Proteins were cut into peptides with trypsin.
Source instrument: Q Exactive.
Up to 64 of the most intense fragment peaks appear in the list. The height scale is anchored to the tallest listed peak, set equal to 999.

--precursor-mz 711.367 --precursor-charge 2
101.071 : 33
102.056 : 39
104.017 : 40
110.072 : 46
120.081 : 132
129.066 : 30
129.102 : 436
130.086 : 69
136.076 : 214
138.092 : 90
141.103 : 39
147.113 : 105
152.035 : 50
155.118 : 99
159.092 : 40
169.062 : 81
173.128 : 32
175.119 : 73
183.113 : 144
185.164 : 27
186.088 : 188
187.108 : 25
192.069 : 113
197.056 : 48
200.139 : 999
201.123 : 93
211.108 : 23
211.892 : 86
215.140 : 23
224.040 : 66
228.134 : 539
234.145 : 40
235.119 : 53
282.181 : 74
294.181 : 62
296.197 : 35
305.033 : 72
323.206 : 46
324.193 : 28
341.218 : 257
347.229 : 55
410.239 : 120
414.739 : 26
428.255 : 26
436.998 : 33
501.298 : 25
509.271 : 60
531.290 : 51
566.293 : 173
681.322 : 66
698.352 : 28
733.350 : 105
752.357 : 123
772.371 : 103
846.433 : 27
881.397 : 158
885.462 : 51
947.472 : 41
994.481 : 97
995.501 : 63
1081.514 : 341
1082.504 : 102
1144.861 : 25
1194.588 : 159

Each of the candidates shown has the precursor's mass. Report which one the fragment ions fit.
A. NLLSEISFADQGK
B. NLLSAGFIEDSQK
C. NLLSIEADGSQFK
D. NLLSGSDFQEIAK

The peptide is NLLSIEADGSQFK (C).

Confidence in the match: high
Fragment assignments: immonium Q (101.071) | immonium E (102.056) | immonium F (120.081) | y1-18 (129.102) | y1-17 (130.086) | y1 (147.113) | int(LS-28) (173.128) | int(LS-18) (183.113) | a2 (200.139) | int(LS) (201.123) | b2-17 (211.108) | b2 (228.134) | y2 (294.181) | b3-18 (323.206) | b3-17 (324.193) | b3 (341.218) | b4-18 (410.239) | b4 (428.255) | y4 (509.271) | y5 (566.293) | y6 (681.322) | y7 (752.357) | y8 (881.397) | y9 (994.481) | y10 (1081.514)